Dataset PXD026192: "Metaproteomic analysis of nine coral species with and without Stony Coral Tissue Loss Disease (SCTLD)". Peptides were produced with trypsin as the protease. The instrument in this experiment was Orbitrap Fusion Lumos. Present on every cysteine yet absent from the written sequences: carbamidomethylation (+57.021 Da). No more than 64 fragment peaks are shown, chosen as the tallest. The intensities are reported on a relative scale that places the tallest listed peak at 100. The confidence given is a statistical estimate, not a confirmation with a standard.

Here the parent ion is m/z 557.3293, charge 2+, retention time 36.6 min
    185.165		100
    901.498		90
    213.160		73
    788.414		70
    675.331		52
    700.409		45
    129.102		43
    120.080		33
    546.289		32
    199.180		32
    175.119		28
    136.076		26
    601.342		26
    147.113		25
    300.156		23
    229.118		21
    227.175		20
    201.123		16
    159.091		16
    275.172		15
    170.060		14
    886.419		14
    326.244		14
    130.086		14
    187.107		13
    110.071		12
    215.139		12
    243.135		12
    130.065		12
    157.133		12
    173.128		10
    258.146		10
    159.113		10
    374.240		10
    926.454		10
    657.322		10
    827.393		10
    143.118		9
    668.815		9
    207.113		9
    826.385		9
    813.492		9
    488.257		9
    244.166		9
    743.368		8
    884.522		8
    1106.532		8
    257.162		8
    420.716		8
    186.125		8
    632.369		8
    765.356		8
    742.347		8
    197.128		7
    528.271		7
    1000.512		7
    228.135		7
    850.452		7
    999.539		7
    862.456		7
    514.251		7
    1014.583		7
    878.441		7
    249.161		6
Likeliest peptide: VIILEGDVQK (confident)
Modifications: none | Chemical formula: C50H88N12O16 | Mass error: -0.1 ppm | Intensity explained: 57% | Backbone bonds with an ion: 8 of 9 | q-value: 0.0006 | Observed mass: 1112.644 Da | Order not shown by the fragments: G6-D7
Fragment annotation:
147.113,y1
275.172,y2
374.240,y3
546.289,y5
675.331,y6
788.414,y7
901.498,y8
1014.583,y9
213.160,b2
326.244,b3
129.102,y1-H2O
130.086,y1-NH3
257.162,y2-H2O
258.146,y2-NH3
657.322,y6-H2O
185.165,a2
199.180,II-CO internal
215.139,LE-CO internal
227.175,II internal
228.135,VQ internal
243.135,LE internal
300.156,LEG internal